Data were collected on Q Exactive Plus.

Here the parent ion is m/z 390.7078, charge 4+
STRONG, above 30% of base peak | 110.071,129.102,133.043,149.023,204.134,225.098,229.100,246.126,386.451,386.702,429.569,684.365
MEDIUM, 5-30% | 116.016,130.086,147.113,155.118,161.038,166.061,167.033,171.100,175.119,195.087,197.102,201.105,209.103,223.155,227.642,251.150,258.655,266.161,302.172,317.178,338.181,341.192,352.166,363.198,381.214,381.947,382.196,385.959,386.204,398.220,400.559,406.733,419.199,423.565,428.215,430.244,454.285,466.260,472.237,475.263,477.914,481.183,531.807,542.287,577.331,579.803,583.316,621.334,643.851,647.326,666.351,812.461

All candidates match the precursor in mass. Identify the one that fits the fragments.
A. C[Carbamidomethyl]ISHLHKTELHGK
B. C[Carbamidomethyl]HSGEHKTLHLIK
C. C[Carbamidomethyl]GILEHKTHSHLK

A, C[Carbamidomethyl]ISHLHKTELHGK.

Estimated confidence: very high
Assignments: [(110.071, "H immonium"), (129.102, "y1-H2O"), (130.086, "y1-NH3"), (133.043, "a1"), (147.113, "y1"), (171.100, "y3(2+)"), (195.087, "int HG"), (197.102, "int SH-CO"), (204.134, "y2"), (223.155, "int HL-CO"), (225.098, "int SH"), (227.642, "y4(2+)"), (246.126, "a2"), (251.150, "int HL"), (266.161, "int HK"), (317.178, "y8(3+)"), (338.181, "int ISH"), (341.192, "y3"), (386.204, "precursor-H2O(4+)"), (386.451, "precursor-NH3(4+)"), (386.702, "precursor-NH3(4+) 13C"), (398.220, "y7-NH3(2+)"), (400.559, "y10(3+)"), (406.733, "y7(2+)"), (429.569, "y11(3+)"), (466.260, "y8-H2O(2+)"), (475.263, "y8(2+)"), (531.807, "y9(2+)"), (583.316, "y5"), (643.851, "y11(2+)"), (666.351, "y6-H2O"), (684.365, "y6"), (812.461, "y7")]